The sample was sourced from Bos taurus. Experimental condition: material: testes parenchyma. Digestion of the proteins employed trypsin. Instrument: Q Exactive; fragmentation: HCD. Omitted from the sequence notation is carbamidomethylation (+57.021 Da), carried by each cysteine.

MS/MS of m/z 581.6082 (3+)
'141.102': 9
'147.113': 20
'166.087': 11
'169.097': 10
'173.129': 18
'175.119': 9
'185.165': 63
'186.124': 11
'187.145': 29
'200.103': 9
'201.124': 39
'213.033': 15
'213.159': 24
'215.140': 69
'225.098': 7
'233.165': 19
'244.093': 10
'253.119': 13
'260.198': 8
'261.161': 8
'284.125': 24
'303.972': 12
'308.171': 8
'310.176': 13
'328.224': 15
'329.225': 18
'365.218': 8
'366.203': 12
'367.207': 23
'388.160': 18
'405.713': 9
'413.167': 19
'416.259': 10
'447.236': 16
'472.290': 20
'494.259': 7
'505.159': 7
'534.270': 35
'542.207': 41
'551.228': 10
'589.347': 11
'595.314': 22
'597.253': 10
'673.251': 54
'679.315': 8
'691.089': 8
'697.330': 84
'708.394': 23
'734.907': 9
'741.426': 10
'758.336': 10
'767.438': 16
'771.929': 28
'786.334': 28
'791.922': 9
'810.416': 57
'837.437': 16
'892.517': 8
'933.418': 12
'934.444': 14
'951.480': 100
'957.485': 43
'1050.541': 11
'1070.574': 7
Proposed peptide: PADEEMLFIYSHYK
ID confidence: 99%
PTMs: none
Theoretical neutral mass: 1741.8022 Da
Precursor mass error: +0.4 ppm
Share of listed intensity explained: 39%
Backbone bonds with an ion: 12 of 13
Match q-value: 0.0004
Source protein: Acyl-CoA-binding protein (DBI, P07107)
Location: 20-33
Observed mass: 1741.803 Da
Peak identities: {"147.11": "y1+", "310.18": "y2+", "447.24": "y3+", "534.27": "y4+", "697.33": "y5+", "810.42": "y6+", "405.71": "y6++", "957.49": "y7+", "1070.57": "y8+", "169.10": "b2+", "284.13": "b3+", "413.17": "b4+", "542.21": "b5+", "673.25": "b6+", "786.33": "b7+", "679.32": "y5-H2O+", "141.10": "a2+", "758.34": "a7+", "388.16": "internal YSH", "505.16": "internal DEEM", "551.23": "internal YSHY"}